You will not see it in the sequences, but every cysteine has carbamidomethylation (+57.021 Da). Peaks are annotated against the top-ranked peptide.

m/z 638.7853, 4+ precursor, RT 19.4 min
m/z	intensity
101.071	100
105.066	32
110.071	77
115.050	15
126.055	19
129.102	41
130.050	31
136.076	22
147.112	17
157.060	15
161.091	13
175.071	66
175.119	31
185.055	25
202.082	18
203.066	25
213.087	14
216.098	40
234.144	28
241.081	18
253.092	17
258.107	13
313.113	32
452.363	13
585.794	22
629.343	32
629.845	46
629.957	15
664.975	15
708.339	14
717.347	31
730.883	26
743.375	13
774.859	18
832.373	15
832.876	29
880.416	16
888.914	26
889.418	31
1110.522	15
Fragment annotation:
mz,ion
147.112,y1
234.144,y2
743.375,y6
1110.522,y9
717.347,y12^2+
774.859,y13^2+
832.373,y14^2+
888.914,y15^2+
203.066,b2
129.102,y1-18
708.339,y12-18^2+
185.055,b2-18
313.113,b3-18
175.071,a2
101.071,immonium Q
110.071,immonium H
832.876,y14^2+ M+1
889.418,y15^2+ M+1
Sequence: DSQETSQLDDHSVETHSREHSK, high, 90%
Molecular formula: C101H158N34O44 | Calculated mass: 2551.1171 Da | Precursor error: -2.0 ppm | Explained intensity: 55% | Cleavages seen: 9 of 21 | Protein's organism: Equus caballus | Residues whose order the peaks leave open: D1-S2, Q3-Q7, H11-V13, E14-H16, S17-H20

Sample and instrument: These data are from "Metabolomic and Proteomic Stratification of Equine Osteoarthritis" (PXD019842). The material is from Equus caballus. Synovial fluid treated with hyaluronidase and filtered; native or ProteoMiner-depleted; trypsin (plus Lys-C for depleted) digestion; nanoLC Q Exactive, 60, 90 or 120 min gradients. Sample details: material: synovial fluid; extract: ProteoMiner depleted. The proteins were cleaved with trypsin. The mass spectrometer was Q Exactive.